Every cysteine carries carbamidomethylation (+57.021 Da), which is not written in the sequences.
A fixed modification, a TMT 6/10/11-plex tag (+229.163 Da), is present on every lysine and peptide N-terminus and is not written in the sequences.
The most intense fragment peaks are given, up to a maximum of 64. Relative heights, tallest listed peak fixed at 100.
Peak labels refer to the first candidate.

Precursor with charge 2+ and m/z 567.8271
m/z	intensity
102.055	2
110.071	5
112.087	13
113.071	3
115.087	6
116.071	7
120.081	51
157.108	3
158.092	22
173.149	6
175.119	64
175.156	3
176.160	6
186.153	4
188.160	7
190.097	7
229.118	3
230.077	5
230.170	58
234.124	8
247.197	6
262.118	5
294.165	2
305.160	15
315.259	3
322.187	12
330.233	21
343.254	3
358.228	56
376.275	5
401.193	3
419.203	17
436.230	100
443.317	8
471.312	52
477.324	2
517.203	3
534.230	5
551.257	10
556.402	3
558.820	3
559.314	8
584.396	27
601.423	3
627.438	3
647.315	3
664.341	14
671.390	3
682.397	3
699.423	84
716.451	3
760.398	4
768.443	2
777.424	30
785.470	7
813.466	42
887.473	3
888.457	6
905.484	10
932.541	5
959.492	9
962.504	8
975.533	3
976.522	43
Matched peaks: 112.087 Imm-R-NH3; 120.081 Imm-F; 157.108 y1-H2O; 158.092 y1-NH3; 175.119 y1; 229.118 int. LD; 230.077 int. DN; 230.170 intact tag; 234.124 int. NF-CO; 262.118 int. NF; 305.160 y2-NH3; 322.187 y2; 330.233 a1; 358.228 b1; 419.203 y3-NH3; 436.230 y3; 443.317 a2; 471.312 b2; 534.230 y4-NH3; 551.257 y4; 556.402 a3; 558.820 p-H2O(2+); 559.314 p-NH3(2+); 584.396 b3; 647.315 y5-NH3; 664.341 y5; 682.397 b4-NH3; 699.423 b4; 760.398 y6-NH3; 777.424 y6; 785.470 a5; 813.466 b5
First choice: QLLDNFR
P(correct): 99%
Formula: C48[13C]4H84N13[15N]O14
Calculated monoisotopic mass: 1133.6396 Da
Error: +0.0 ppm
Explained intensity: 80%
Cleavages seen: 6 of 6
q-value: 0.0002
From protein: Type I restriction enzyme SauMu50ORF195P endonuclease subunit (hsdR, Q99X26)
Taxon: Staphylococcus aureus
Order not shown by the fragments: none

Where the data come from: The sample under study is from Staphylococcus aureus. Cells or lysate treated with ticagrelor doses, heated across a temperature range; soluble protein collected, processed by modified SP3, trypsin-digested, TMT-labelled, analysed by shotgun LC-MS/MS on a Q Exactive Orbitrap. Sample details: tmt mix: ticagrelor doses and temperatures (2D thermal proteome profiling). The sample was digested using trypsin. The mass spectrometer used for acquisition was Q Exactive.